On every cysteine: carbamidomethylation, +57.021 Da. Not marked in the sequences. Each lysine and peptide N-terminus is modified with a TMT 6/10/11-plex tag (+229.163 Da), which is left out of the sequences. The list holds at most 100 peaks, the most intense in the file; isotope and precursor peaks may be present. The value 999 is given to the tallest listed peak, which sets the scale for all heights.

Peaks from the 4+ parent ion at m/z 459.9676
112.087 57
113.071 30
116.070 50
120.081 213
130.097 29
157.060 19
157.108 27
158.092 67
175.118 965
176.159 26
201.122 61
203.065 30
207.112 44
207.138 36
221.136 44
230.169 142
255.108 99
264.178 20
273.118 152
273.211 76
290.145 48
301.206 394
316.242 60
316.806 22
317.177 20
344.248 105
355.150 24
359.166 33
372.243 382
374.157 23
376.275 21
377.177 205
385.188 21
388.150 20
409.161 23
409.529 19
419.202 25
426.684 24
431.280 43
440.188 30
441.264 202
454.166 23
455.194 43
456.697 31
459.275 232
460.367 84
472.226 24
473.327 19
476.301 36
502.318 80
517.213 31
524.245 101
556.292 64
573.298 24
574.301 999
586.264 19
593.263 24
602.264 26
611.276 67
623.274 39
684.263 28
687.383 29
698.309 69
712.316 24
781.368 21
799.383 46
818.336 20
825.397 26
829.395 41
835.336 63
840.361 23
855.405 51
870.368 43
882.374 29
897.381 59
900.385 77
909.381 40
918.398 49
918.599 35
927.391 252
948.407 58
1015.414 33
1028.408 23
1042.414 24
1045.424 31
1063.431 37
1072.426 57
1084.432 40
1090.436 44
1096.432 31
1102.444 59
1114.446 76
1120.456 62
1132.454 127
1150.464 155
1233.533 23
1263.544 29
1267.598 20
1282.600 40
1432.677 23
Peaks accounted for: y1 at 175.118, y2 at 290.145, y3 at 377.177, y4 at 524.245, y5 at 611.276, y6 at 698.309, y9 at 1063.431, y10 at 1150.464, y11 at 1263.544, b1 at 301.206, b2 at 372.243, b4 at 574.301, b5 at 687.383, b7 at 927.391, y1-H2O at 157.108, y1-NH3 at 158.092, y2-NH3 at 273.118, y3-H2O at 359.166, y5-H2O at 593.263, y9-H2O at 1045.424, y10-H2O at 1132.454, y11-H2O++ at 623.274, b3-H2O at 441.264, b4-H2O at 556.292, b7-H2O at 909.381, a1 at 273.211, a2 at 344.248, a3 at 431.280, internal LS at 201.122, internal SD at 203.065, imm. R-NH3 at 112.087, imm. F at 120.081, whole tag at 230.169
Top candidate: AASDLSDIVSSFSDR with a calcium ion in place of two protons (+37.947 Da) (unlocalised) - 90%
Measured neutral mass: 1835.841 Da

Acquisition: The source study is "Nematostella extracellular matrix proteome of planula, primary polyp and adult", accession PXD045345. This sample is of Nematostella vectensis origin. Experimental condition: material: decellularized mesoglea (extracellular matrix). The enzyme used for digestion was trypsin. Instrument: Q Exactive.